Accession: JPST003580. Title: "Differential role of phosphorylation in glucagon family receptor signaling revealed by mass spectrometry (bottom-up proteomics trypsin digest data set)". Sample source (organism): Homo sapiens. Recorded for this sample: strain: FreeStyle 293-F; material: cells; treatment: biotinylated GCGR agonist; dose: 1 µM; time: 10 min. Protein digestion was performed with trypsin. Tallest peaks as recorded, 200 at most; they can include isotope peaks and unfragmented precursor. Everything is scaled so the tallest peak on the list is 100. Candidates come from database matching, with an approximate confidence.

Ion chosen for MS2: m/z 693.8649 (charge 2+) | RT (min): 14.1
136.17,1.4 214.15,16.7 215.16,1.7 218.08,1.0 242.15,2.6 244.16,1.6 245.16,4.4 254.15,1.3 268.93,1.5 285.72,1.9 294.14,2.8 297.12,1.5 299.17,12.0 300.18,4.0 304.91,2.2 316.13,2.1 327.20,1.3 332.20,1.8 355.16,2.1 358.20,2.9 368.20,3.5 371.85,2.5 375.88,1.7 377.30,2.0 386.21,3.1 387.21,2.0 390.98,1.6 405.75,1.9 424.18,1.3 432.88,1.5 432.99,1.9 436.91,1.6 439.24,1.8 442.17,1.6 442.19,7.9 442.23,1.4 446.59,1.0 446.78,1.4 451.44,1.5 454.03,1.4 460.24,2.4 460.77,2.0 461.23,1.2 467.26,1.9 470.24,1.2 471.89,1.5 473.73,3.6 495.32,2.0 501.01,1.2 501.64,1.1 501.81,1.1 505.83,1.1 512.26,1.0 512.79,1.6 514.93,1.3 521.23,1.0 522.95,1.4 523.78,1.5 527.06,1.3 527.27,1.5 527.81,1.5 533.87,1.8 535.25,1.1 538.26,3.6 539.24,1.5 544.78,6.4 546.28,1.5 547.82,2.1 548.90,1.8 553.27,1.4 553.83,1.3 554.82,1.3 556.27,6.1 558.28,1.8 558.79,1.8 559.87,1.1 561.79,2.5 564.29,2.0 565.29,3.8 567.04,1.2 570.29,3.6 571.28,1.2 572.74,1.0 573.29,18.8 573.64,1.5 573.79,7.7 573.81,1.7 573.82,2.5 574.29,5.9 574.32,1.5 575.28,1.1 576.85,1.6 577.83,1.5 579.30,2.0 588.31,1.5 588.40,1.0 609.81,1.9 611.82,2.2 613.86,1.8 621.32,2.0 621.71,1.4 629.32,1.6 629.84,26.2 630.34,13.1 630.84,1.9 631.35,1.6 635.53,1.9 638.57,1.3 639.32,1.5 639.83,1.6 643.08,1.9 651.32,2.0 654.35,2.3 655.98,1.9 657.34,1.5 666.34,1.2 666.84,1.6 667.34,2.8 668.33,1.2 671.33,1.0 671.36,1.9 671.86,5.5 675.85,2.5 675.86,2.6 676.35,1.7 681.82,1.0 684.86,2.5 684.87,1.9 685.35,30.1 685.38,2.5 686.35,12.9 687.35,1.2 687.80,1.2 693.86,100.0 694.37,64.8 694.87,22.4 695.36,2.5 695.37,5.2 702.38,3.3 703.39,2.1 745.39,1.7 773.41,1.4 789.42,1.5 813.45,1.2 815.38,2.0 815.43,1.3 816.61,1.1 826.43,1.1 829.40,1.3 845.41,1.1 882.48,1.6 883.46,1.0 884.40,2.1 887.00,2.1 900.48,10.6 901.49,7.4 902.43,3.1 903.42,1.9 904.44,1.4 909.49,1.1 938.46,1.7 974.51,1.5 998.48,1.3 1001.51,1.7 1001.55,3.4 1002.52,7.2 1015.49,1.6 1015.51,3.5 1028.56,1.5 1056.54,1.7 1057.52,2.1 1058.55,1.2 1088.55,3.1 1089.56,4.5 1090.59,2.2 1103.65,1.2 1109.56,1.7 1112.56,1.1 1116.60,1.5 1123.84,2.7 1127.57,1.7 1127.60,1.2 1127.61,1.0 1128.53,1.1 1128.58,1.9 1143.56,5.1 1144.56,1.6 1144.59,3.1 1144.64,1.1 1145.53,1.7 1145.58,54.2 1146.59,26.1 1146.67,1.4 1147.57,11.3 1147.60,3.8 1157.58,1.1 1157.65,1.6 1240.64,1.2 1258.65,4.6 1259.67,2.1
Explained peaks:
214.15 → a2+
242.15 → b2+
244.16 → y2+
299.17 → b3+
355.16 → PQE internal
368.20 → b4-H2O+
386.21 → b4+
442.19 → PQES internal
442.23 → y4-H2O+
460.24 → y4+
539.24 → PQESP internal
544.78 → y10++
556.27 → b6-H2O+
564.29 → y11-H2O++
570.29 → y5-H2O+
571.28 → y5-NH3+
573.29 → y11++
588.31 → y5+
621.32 → y12-NH3++
629.84 → y12++
630.34 → y12++ isotope
630.84 → y12++ 2nd isotope
667.34 → y6-H2O+
668.33 → y6-NH3+
684.86 → prec-H2O++
685.35 → y6+
686.35 → y6+ isotope
693.86 → prec++
694.37 → prec++ isotope
694.87 → prec++ 2nd isotope
695.37 → prec++ 3rd isotope
702.38 → b7+
703.39 → b7+ isotope
813.45 → y7+
882.48 → y8-H2O+
883.46 → y8-NH3+
900.48 → y8+
901.49 → y8+ isotope
909.49 → b9-H2O+
1001.51 → y9+
1056.54 → b10+
1088.55 → y10+
1127.57 → y11-H2O+
1128.53 → y11-NH3+
1143.56 → b11+
1144.56 → b11+ isotope
1145.58 → y11+
1146.59 → y11+ isotope
1240.64 → b12+
1258.65 → y12+
1259.67 → y12+ isotope
Match: [Carbamidomethyl]-AIGSTSKPQESPK - 80%; none of these - 20%